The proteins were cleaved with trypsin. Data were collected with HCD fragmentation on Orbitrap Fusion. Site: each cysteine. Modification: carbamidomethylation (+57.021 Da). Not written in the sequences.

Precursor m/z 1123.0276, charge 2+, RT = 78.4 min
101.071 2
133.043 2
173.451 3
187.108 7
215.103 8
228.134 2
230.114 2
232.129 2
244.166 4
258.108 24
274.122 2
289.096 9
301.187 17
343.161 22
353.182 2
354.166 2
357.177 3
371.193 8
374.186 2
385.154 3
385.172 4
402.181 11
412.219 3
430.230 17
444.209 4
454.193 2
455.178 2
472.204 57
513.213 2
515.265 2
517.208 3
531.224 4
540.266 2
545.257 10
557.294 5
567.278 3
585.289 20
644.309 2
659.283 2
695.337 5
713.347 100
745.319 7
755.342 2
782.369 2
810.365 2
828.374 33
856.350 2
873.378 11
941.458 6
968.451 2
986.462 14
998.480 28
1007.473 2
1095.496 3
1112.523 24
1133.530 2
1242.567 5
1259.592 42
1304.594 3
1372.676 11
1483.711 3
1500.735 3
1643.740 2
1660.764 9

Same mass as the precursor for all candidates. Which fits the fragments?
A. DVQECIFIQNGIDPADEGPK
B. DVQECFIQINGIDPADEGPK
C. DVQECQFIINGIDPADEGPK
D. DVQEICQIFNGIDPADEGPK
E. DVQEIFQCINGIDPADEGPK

Pick D, DVQEICQIFNGIDPADEGPK.

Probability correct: 99%
Assigned peaks: 244.166 (y2), 301.187 (y3), 430.230 (y4), 545.257 (y5), 713.347 (y7), 828.374 (y8), 941.458 (y9), 998.480 (y10), 1112.523 (y11), 1259.592 (y12), 1372.676 (y13), 1500.735 (y14), 1660.764 (y15), 215.103 (b2), 343.161 (b3), 472.204 (b4), 585.289 (b5), 745.319 (b6), 873.378 (b7), 986.462 (b8), 1133.530 (b9), 1304.594 (b11), 412.219 (y4-H2O), 695.337 (y7-H2O), 810.365 (y8-H2O), 1095.496 (y11-NH3), 1242.567 (y12-NH3), 1483.711 (y14-NH3), 1643.740 (y15-NH3), 1007.473 (y18-NH3++), 454.193 (b4-H2O), 455.178 (b4-NH3), 567.278 (b5-H2O), 856.350 (b7-NH3), 968.451 (b8-H2O), 187.108 (a2), 444.209 (a4), 557.294 (a5), 228.134 (internal-VQ), 230.114 (internal-QE-CO), 258.108 (internal-QE), 274.122 (internal-IC), 289.096 (internal-CQ), 353.182 (internal-QEI-H2O), 357.177 (internal-VQE), 371.193 (internal-QEI), 402.181 (internal-ICQ), 515.265 (internal-ICQI), 531.224 (internal-QEIC), 101.071 (immonium Q), 133.043 (immonium C(cam))